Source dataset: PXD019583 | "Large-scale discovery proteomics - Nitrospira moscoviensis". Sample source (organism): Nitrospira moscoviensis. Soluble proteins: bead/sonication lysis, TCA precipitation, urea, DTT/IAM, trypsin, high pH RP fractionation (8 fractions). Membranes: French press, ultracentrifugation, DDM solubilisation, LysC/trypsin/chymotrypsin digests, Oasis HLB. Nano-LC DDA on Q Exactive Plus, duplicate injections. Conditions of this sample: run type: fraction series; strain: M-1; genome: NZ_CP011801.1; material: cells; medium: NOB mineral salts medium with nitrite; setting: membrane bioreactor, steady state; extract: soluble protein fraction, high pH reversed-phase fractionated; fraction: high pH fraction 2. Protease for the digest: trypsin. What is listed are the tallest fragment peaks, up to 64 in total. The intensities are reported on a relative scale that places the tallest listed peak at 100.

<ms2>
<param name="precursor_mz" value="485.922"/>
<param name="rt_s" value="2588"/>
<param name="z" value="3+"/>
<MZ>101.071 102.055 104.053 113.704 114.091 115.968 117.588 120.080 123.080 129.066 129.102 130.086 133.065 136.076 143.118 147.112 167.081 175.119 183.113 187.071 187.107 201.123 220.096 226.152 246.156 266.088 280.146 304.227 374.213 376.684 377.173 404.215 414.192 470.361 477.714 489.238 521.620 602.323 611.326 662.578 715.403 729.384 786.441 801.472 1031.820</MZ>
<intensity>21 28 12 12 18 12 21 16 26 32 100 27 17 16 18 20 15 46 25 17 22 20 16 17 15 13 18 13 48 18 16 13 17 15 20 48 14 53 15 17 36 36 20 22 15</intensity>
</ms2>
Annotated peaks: 101.071 [a1]; 175.119 [y1]; 246.156 [y2]; 374.213 [y3]; 414.192 [b4]; 489.238 [y4]; 602.323 [y5]; 715.403 [y6]; 786.441 [y7]
First choice: QVADQQALLDQAR (99%)
Formula: C60H102N20O22; Calculated mass: 1454.7478 Da; Intensity explained: 29%; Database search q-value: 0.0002; Organism: Nitrospira moscoviensis; Observed mass: 1454.744 Da